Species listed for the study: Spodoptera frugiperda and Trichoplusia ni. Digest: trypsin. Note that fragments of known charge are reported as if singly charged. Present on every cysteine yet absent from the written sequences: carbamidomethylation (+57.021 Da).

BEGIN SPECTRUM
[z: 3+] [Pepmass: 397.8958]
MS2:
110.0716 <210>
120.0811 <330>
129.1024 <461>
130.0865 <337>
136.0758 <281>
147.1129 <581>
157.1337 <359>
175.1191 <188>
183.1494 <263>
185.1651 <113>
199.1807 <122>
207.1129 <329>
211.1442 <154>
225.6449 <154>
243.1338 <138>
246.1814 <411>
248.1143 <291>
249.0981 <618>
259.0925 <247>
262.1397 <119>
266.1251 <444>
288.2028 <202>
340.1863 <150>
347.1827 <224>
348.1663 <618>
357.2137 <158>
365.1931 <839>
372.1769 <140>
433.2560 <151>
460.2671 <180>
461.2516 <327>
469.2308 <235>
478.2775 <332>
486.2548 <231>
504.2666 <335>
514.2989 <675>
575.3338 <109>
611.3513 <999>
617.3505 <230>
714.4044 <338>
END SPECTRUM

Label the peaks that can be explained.
147.1129 is y1; 246.1814 is y2; 504.2666 is y4; 617.3505 is y5; 714.4044 is y6; 266.1251 is b2; 365.1931 is b3; 478.2775 is b4; 575.3338 is b5; 129.1024 is y1-H2O; 130.0865 is y1-NH3; 357.2137 is y3-H2O; 486.2548 is y4-H2O; 248.1143 is b2-H2O; 249.0981 is b2-NH3; 347.1827 is b3-H2O; 348.1663 is b3-NH3; 460.2671 is b4-H2O; 461.2516 is b4-NH3; 183.1494 is int IP-CO; 211.1442 is int IP; 243.1338 is int LE; 259.0925 is int EE; 340.1863 is int PLE; 372.1769 is int LEE; 469.2308 is int PLEE; 110.0716 is imm H

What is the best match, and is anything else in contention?
1) QHVIPLEEVK, probability 0.99

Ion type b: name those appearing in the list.
b2, b3, b4 and b5.

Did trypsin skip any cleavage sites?
No missed sites.